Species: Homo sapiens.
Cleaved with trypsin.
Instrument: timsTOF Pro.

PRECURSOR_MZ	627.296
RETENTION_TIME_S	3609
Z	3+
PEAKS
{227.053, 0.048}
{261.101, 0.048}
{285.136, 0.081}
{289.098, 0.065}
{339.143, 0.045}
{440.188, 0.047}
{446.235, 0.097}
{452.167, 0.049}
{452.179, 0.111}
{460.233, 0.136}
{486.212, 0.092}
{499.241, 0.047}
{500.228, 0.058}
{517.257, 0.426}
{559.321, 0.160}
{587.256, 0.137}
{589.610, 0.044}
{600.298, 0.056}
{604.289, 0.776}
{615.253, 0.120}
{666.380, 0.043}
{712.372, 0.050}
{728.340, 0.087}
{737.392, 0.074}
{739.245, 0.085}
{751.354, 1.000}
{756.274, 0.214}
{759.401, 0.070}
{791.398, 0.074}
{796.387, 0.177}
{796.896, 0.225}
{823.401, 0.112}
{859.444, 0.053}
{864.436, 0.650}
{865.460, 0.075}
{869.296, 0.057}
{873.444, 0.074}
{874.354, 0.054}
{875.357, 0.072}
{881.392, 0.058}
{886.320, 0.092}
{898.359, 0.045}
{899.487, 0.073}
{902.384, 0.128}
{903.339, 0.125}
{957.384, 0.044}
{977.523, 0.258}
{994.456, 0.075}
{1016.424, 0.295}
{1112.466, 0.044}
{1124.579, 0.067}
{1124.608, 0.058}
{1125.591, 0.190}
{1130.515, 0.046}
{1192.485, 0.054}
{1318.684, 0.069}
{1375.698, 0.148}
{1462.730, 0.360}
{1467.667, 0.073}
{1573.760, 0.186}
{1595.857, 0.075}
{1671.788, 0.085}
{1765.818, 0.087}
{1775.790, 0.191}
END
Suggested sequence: NC[+71.0371]ESGGHFIIFSGGMPR
Est. probability: 0.99
Could also be: none
PTMs: propionamide on C2 | Elemental formula: C81H122N24O24S2 | Calculated mass: 1878.8505 Da | Backbone bonds with an ion: 12 of 16 | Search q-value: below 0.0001 | Organism: Homo sapiens | Order not fixed by the main ion series: G6-H7, G14-R17
Marked peaks:
261.101 → a2
285.136 → internal-HF
289.098 → b2
339.143 → internal-SGGH
452.179 → b8 2+
460.233 → y4
500.228 → y5-NH3
517.257 → y5
587.256 → y6-NH3
604.289 → y6
739.245 → b7-NH3
751.354 → y7
756.274 → b7
796.387 → y15 2+
864.436 → y8
886.320 → b8-NH3
903.339 → b8
977.523 → y9
1016.424 → b9
1112.466 → b10-NH3
1124.579 → y10
1318.684 → y12
1375.698 → y13
1462.730 → y14
1573.760 → y15-H2O
1765.818 → y16